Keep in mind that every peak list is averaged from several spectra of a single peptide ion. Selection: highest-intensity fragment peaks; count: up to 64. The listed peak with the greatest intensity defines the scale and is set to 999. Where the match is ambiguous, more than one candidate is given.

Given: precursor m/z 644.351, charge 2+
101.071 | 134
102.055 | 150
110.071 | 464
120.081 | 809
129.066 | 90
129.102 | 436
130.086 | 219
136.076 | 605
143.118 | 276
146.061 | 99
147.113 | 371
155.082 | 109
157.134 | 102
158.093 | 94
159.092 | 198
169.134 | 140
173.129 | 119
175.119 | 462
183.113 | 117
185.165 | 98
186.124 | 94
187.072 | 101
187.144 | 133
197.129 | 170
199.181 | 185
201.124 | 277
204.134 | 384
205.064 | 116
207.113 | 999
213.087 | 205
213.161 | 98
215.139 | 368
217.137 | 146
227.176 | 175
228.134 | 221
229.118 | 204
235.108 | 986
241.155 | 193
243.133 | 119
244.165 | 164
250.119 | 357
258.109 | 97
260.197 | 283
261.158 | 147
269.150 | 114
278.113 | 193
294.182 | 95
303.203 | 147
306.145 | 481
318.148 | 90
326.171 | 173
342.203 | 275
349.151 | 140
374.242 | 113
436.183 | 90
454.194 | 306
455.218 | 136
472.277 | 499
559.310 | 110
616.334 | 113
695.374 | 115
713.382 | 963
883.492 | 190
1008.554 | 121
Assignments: 147.113 (y1 +K); 260.197 (y2 +L); 472.277 (y4 +PD); 559.310 (y5 +S); 616.334 (y6 +G); 713.382 (y7 +P); 883.492 (y9 +GL); 235.108 (b2 +SF); 306.145 (b3 +A); 129.102 (y1-H2O); 130.086 (y1-NH3); 695.374 (y7-H2O); 207.113 (a2); 228.134 (int AVG); 326.171 (int PDL); 454.194 (int PGSPD); 120.081 (immonium F)
Possible sequences:
1. SFAVGLPGSPDLK, probability 0.99
PTMs: none
Theoretical neutral mass: 1286.6871 Da
Share of listed intensity explained: 46%
Bond coverage: 9 of 12
Protein's organism: Escherichia coli
Residues whose order the peaks leave open: S1-F2, G5-L6, P10-D11

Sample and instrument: Taxonomy: Escherichia coli. Precursors were fragmented using HCD.